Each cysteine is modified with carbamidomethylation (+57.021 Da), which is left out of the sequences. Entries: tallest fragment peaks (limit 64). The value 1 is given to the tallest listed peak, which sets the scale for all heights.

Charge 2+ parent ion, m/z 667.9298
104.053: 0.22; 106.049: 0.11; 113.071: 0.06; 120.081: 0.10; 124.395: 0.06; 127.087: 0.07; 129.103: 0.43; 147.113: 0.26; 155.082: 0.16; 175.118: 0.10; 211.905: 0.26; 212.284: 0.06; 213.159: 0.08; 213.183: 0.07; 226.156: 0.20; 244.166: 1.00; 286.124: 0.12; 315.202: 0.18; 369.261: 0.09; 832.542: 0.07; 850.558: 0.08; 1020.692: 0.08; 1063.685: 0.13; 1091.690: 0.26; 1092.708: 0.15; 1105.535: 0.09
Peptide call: VLRPALVTVAAPK
Probability correct: 0.99
Modifications: none
Elemental formula: C62H111N17O15
Error: +0.4 ppm
Matched intensity: 59%
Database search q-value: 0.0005
Protein: Protein GrpE (grpE, Q0KCJ3)
Protein's organism: Cupriavidus necator
Order not fixed by the main ion series: V1-L2, P4-T8, V9-A10
Peak annotations:
129.10 → y1-H2O
147.11 → y1
213.16 → b2
226.16 → y2-H2O
244.17 → y2
315.20 → y3
369.26 → b3
832.54 → b8-H2O
850.56 → b8
1091.69 → b11

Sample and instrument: In terms of species, the sample is from Cupriavidus necator H16. Conditions of this sample: strain: Re2058/pCB113 (derived from H16); material: promoter pull-down eluate from crude protein extract; medium: mineral salts medium with canola oil and urea; treatment: promoter DNA pull-down. Digest: trypsin. Tandem mass spectra were obtained on Q Exactive HF. Note that fragments of known charge are reported as if singly charged.